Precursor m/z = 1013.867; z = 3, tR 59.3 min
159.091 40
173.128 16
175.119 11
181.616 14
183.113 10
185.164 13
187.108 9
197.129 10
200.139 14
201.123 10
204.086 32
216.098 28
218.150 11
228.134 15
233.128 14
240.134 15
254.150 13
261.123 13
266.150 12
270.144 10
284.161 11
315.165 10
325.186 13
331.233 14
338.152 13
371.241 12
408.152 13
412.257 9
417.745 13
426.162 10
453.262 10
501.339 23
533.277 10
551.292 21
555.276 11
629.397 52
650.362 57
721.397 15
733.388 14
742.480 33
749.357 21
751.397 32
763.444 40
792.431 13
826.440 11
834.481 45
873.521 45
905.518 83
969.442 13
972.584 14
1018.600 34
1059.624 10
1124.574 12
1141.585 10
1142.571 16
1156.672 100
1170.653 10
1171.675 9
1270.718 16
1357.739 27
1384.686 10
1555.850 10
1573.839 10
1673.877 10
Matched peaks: y2 +AK = 218.150; y3 +L = 331.233; y5 +GL = 501.339; y7 +GA = 629.397; y8 +L = 742.480; y9 +M = 873.521; y10 +V = 972.584; y11 +S = 1059.624; y12 +P = 1156.672; y13 +N = 1270.718; y14 +S = 1357.739; y17 +TNT = 1673.877; b6 = 551.292; b7 +V = 650.362; b8 +I = 763.444; b9 +A = 834.481; b9++ = 417.745; b10 +A = 905.518; b10++ = 453.262; b11 +I = 1018.600; y2-H2O = 200.139; y2-NH3 = 201.123; b6-H2O = 533.277; internal-SV = 187.108; internal-TN = 216.098; internal-PSV-H2O = 266.150; internal-PSV = 284.161
Peptide matches:
1. IGHGSVVIAAITSC[+57.0215]TNTSNPSVMLGAGLLAK, almost certain
Modified residues: carbamidomethylation on C14
Formula: C130H223N37O42S2
Theoretical neutral mass: 3038.5893 Da
Intensity explained: 59%
Bonds covered: 18 of 30
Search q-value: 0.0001
Protein: Cytoplasmic aconitate hydratase (Irp-1A, Q9NFX3)
Protein positions: 437-467
Species: Drosophila melanogaster

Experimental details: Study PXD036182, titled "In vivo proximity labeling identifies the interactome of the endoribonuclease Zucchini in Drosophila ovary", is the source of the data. The material is from Drosophila melanogaster. Conditions of this sample: material: ovary; genotype: transgenic Zucchini-TurboID; treatment: bait: Zucchini-TurboID; extract: streptavidin-enriched biotinylated peptides. Protein cleavage by trypsin. Measured on Orbitrap Eclipse (HCD).